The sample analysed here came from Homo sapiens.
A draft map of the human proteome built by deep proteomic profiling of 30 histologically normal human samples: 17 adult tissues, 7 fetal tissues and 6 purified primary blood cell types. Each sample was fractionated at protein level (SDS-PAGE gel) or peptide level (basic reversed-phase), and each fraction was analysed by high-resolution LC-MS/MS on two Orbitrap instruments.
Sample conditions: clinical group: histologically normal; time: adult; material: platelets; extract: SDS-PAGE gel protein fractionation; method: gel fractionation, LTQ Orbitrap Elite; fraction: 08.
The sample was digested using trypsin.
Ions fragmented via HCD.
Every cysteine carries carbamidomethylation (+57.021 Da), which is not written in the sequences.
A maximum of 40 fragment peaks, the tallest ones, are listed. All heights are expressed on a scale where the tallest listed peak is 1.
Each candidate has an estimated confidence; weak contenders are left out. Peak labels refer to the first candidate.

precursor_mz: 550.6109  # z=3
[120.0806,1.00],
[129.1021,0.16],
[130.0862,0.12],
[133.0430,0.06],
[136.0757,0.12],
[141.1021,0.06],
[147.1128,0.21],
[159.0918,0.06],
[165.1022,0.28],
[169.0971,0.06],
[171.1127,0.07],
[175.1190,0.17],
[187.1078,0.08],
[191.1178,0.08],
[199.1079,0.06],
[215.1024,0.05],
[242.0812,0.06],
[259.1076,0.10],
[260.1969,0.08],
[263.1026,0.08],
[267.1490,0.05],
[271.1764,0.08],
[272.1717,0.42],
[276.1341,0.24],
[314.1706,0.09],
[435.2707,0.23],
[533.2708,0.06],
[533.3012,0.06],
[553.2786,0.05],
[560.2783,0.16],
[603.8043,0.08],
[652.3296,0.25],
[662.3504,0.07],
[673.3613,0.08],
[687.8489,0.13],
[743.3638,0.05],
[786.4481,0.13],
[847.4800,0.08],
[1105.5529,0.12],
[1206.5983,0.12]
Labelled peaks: [(147.1128, "y1"), (260.1969, "y2"), (662.3504, "y5"), (1105.5529, "y9"), (553.2786, "y9 2+"), (1206.5983, "y10"), (603.8043, "y10 2+"), (652.3296, "y11 2+"), (687.8489, "y12 2+"), (276.1341, "b2"), (129.1021, "y1-H2O"), (130.0862, "y1-NH3"), (259.1076, "b2-NH3"), (141.1021, "int AP-CO"), (169.0971, "int AP"), (171.1127, "int PT-CO"), (199.1079, "int PT"), (120.0806, "F immonium"), (159.0918, "W immonium")]
Top candidate: FQAPTGEEKESWIK 99%
Modifications: none
Formula: C75H112N18O24
Error: +0.7 ppm
Backbone bonds with an ion: 7 of 13
Protein's organism: Homo sapiens
Measured neutral mass: 1648.811 Da
Residues the ladder does not order: F1-Q2, G6-K9, E10-W12